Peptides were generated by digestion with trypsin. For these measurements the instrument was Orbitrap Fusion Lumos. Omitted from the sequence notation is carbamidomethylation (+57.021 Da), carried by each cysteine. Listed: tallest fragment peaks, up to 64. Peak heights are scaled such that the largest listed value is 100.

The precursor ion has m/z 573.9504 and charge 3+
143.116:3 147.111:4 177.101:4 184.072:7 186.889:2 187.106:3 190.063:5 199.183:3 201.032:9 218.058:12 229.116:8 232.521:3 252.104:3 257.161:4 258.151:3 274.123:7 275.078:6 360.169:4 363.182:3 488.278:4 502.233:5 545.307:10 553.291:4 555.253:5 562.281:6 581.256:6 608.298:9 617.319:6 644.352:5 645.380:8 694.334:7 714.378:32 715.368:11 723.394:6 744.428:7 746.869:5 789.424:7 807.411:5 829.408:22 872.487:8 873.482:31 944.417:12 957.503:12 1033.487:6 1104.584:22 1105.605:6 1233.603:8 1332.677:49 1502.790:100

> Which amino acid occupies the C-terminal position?
The residue is lysine (K).

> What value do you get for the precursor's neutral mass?
With 1.00728 as the proton mass, (m/z − 1.00728) × 3 = 1718.829 Da.

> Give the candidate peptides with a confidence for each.
GCGIVEFKDPENVQK
Assignment confidence: near certain

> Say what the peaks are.
y1 147.111 | a2 190.063 | b2 218.058 | int VE 229.116 | y2-H2O 257.161 | b3 275.078 | y4 488.278 | y10-H2O++ 608.298 | y5 617.319 | y6 714.378 | y12++ 723.394 | y7 829.408 | y8 957.503 | y9 1104.584 | y10 1233.603 | y11 1332.677 | y13 1502.790

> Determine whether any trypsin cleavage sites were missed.
1 found, after K8.

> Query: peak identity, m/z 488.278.
Peak m/z 488.278 -> y4: the last 4 residues (NVQK), charge 1+.